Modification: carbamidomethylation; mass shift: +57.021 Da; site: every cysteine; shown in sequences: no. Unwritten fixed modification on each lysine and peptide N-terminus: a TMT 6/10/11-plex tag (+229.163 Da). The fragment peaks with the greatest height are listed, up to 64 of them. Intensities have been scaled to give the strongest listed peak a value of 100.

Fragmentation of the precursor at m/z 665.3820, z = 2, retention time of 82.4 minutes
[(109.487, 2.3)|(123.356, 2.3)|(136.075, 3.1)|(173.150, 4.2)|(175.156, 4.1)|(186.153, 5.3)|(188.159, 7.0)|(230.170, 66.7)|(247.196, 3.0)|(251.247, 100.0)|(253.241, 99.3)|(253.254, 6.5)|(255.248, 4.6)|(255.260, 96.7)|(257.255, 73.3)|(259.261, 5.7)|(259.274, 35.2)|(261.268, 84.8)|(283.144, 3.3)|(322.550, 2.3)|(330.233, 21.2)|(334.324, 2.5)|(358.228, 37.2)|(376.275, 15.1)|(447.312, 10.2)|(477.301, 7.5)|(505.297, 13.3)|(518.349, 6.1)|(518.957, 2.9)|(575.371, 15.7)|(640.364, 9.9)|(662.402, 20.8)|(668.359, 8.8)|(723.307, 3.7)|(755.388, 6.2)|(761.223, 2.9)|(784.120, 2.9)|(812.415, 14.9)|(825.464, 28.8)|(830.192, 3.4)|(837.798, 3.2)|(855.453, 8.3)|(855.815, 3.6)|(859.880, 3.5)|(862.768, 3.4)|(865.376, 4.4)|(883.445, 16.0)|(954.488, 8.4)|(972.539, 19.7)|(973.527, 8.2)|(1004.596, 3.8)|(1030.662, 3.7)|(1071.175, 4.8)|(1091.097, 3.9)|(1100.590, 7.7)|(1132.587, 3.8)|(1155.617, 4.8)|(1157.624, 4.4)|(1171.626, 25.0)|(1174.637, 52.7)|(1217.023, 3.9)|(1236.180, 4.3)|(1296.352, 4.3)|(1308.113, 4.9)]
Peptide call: QFYSGAAK
Estimated confidence: high
Modified residues: only the fixed ones
Chemical formula: C56[13C]8H98N12[15N]2O16
Calculated monoisotopic mass: 1328.7494 Da
Precursor mass error: +0.0 ppm
Intensity explained: 32%
Bond coverage: 7 of 7
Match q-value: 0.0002
Taxon: Mytilus galloprovincialis
Residues whose order the peaks leave open: none
What each peak is:
* 136.075 = imm(Y)
* 230.170 = whole tag
* 330.233 = a1
* 358.228 = b1
* 376.275 = y1
* 447.312 = y2
* 477.301 = a2
* 505.297 = b2
* 518.349 = y3
* 575.371 = y4
* 640.364 = a3
* 662.402 = y5
* 668.359 = b3
* 755.388 = b4
* 812.415 = b5
* 825.464 = y6
* 855.453 = a6
* 883.445 = b6
* 954.488 = b7
* 972.539 = y7

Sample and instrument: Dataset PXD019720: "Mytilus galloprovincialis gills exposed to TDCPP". The sample is from Mytilus galloprovincialis. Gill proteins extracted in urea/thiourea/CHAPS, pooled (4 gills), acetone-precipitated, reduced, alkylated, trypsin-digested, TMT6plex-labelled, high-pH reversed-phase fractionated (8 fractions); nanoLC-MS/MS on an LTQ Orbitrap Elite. Sample conditions: run type: fraction series; material: gills; mixed conditions: control, solvent control (acetone) and TDCPP 10 µg/L at 7 and 28 days; extract: high pH reversed-phase peptide fraction; fraction: fraction 6. For digestion, trypsin was used. Spectra were acquired on LTQ Orbitrap Elite.